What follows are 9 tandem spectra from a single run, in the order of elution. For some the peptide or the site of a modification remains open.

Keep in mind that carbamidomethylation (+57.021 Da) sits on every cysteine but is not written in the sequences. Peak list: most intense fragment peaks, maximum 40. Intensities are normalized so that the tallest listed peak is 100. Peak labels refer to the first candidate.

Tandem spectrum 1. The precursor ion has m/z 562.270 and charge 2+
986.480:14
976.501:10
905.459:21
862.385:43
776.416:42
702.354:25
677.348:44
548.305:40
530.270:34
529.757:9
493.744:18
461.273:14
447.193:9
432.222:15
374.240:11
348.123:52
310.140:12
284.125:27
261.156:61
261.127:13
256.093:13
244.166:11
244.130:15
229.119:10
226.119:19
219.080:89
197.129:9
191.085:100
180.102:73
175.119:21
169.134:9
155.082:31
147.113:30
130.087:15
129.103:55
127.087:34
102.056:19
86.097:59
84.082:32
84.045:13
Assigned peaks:
  84.045 imm(E-18)
  84.082 imm(K-17)
  86.097 imm(L/I)
  102.056 imm(E)
  129.103 y1-18
  130.087 y1-17
  147.113 y1
  155.082 b2-64
  191.085 a2
  219.080 b2
  229.119 internal EV
  244.130 y2-17
  261.156 y2
  284.125 b3-64
  348.123 b3
  374.240 y3
  447.193 b4
  461.273 y4
  530.270 precursor-64(2+)
  548.305 y5
  677.348 y6
  776.416 y7
  905.459 y8
  976.501 y9
Candidate: M(ox)AEVESSINK
Estimated confidence: 0.99
Modifications: oxidation on M1
Precursor neutral mass: 1122.525 Da

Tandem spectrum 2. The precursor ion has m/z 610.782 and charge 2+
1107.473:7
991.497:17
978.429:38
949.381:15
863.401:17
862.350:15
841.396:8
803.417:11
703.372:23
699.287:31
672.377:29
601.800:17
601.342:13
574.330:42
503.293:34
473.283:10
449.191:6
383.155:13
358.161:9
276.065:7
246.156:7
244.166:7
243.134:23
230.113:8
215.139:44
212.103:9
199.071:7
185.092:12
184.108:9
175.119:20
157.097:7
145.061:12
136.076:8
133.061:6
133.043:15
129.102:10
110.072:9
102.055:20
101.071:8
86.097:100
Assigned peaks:
  86.097 imm(L/I)
  102.055 imm(E)
  133.043 imm(C(cam))
  175.119 y1
  212.103 internal AGT-18
  215.139 a2
  230.113 internal AGT
  243.134 b2
  246.156 y2
  276.065 internal DC
  358.161 b3
  503.293 y5
  574.330 y6
  703.372 y7
  863.401 y8
  978.429 y9
  1107.473 y10
Candidate: IEDCEAGTVAR
Estimated confidence: 0.99
Modifications: only the fixed ones
Protein: Plectin b (LOC115567390, A0A671WSJ2)
Precursor neutral mass: 1219.549 Da
Another precursor seems to contribute: SGESYSYNCR, 2+, precursor 611.74. Ions: b2 145.061, y3 449.191, y5 699.287, y6 862.350, y7 949.381

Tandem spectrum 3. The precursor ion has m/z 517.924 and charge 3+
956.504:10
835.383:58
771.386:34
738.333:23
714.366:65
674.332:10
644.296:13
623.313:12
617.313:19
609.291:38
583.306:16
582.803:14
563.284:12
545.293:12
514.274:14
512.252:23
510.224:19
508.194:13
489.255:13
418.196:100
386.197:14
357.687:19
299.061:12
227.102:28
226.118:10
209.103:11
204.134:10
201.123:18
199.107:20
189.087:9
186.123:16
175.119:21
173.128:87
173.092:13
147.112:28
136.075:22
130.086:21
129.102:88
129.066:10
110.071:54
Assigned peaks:
  110.071 imm(H)
  175.119 y1
  357.687 y5(2+)
  489.255 y3
  508.194 b4-17
  512.252 precursor-17(3+)
  514.274 y9(2+)
  582.803 y10(2+)
  583.306 y10(2+) iso1
  617.313 y4
  714.366 y5
  956.504 y8
Candidate: QCVHAGGKPQQWR
Estimated confidence: 0.98
Modifications: only the fixed ones
Protein: VWFD domain-containing protein (A0A671UB16)
Precursor neutral mass: 1550.750 Da

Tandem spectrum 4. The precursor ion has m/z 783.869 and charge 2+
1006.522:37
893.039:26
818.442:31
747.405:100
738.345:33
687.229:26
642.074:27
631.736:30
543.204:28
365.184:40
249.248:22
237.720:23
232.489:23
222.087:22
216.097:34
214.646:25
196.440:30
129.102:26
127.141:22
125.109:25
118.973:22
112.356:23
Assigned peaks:
  129.102 y1-18
  365.184 y3
  543.204 b5-18
  747.405 y7
  818.442 y8
  1006.522 y10
Candidate: DTQSESTAPSVVSMK
Estimated confidence: 0.90
Modifications: none
Protein: NACHT, LRR and PYD domains-containing protein 5-like (LOC115590254, A0A671TP04)
Precursor neutral mass: 1565.723 Da

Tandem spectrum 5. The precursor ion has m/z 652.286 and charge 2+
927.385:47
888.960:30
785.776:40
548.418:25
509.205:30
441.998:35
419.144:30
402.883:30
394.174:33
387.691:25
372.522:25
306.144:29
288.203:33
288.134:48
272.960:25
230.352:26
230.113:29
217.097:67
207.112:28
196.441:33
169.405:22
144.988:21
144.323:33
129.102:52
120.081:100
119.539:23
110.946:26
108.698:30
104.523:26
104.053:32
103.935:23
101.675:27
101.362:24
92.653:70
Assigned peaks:
  104.053 imm(M)
  120.081 imm(F)
  129.102 y1-18
  207.112 a2
  217.097 b2-18
  230.113 internal SAA
  288.134 b3-18
  306.144 b3
  394.174 y3
  509.205 y4
  927.385 y8
Candidate: FSAASMTVDCSK
Estimated confidence: 0.90
Modifications: only the fixed ones
Precursor neutral mass: 1302.557 Da

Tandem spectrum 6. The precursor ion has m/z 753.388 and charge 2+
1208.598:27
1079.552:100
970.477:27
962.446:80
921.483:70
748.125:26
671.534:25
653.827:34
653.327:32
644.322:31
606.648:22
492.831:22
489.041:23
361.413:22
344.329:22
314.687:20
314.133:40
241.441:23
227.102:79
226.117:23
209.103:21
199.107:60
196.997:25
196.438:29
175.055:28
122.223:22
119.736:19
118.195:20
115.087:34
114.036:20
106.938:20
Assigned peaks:
  199.107 a2
  227.102 b2
  314.133 b3
  970.477 b8
  1079.552 y8
Candidate: EPSLDWKNFELK
Estimated confidence: 0.90
Modifications: none
Protein: DNA-dependent protein kinase catalytic subunit (PRKDC, A0A671UDM0)
Precursor neutral mass: 1504.761 Da

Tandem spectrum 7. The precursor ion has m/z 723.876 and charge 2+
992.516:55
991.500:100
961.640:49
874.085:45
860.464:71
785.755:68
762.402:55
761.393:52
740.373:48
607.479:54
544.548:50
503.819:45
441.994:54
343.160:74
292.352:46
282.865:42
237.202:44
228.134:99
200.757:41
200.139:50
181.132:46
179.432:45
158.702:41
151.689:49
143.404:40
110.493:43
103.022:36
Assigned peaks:
  200.139 a2
  228.134 b2
  343.160 b3
  761.393 y7
  860.464 y8
  991.500 y9
Candidate: NLDIMVTMSPLGR
Estimated confidence: 0.90
Modifications: none
Protein: Echotoxin-2-like (LOC115571285, A0A671XIL3)
Precursor neutral mass: 1445.737 Da

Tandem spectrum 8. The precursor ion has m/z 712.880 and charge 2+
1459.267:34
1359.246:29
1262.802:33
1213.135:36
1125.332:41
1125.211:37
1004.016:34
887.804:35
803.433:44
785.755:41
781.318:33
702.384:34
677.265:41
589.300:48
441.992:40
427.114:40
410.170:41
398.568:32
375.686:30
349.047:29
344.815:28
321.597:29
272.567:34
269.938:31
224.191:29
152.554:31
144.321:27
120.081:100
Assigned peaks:
  120.081 imm(F)
  410.170 internal FFD
  589.300 y7
  702.384 y8
  803.433 y9
Candidate: VFFDITIGGAATGR
Estimated confidence: 0.60
Precursor neutral mass: 1423.745 Da

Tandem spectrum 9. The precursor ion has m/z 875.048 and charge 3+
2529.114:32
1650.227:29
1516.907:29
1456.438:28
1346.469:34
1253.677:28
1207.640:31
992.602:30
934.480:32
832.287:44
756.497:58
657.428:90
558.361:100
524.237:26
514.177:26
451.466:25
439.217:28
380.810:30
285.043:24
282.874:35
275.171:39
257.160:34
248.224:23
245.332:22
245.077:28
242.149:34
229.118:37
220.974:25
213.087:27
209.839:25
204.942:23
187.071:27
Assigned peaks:
  229.118 b2
  257.160 y2-18
  275.171 y2
  514.177 internal PDDGE
  558.361 y5
  657.428 y6
  756.497 y7
  832.287 b7
  1207.640 y11
Candidate: LDEEDDDPDDGEAGCSFVVGLIQK
Estimated confidence: 0.90
Modifications: only the fixed ones
Protein: Calpain-2 catalytic subunit (CAPN2, A0A671TFU1)
Precursor neutral mass: 2622.122 Da

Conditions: Sample: Sparus aurata. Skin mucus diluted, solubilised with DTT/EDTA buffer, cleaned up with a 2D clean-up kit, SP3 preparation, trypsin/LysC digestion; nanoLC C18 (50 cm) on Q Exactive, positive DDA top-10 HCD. Experimental condition: material: skin mucus; treatment: hypoxia. Digestion enzyme: trypsin. MS instrument: Q Exactive.